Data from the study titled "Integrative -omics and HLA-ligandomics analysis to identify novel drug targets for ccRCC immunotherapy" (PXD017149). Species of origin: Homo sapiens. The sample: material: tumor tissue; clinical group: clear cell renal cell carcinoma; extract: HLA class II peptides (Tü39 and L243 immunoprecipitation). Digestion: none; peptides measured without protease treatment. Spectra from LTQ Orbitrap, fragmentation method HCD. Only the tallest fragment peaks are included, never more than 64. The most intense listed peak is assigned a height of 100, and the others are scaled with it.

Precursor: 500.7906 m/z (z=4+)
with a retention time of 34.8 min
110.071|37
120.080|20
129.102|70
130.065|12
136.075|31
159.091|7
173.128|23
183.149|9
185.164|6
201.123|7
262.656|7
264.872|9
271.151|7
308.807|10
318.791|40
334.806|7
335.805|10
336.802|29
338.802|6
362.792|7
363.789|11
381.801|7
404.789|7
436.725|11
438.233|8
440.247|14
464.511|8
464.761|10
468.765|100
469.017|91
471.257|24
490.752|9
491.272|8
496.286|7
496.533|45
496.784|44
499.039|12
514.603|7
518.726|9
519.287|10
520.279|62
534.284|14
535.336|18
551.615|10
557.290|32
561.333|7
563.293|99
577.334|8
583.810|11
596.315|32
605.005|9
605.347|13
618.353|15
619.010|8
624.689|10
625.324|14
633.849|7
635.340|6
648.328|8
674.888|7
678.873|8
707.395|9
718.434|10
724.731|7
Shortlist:
1) RNPRQINWTVLYRRK (90%)
Molecular formula: C89H146N32O21; Calculated mass: 1999.1340 Da; Matched intensity: 25%; Bonds covered: 6 of 14; Source protein: Large ribosomal subunit protein eL24 (RPL24, P83731); Order taken from the database: R1-N2, P3-R4, W8-T9, V10-K15
What each peak is: 129.102 is y1-H2O, 136.075 is immonium Y, 159.091 is immonium W, 262.656 is b4++, 271.151 is b2, 440.247 is b7++, 496.286 is prec-H2O++++, 496.533 is prec-NH3++++, 496.784 is prec-NH3++++ iso1, 561.333 is y8++, 577.334 is y13+++, 583.810 is b9++, 605.347 is y4-NH3, 618.353 is y9++, 635.340 is b5-NH3, 674.888 is y10++, 718.434 is y5-NH3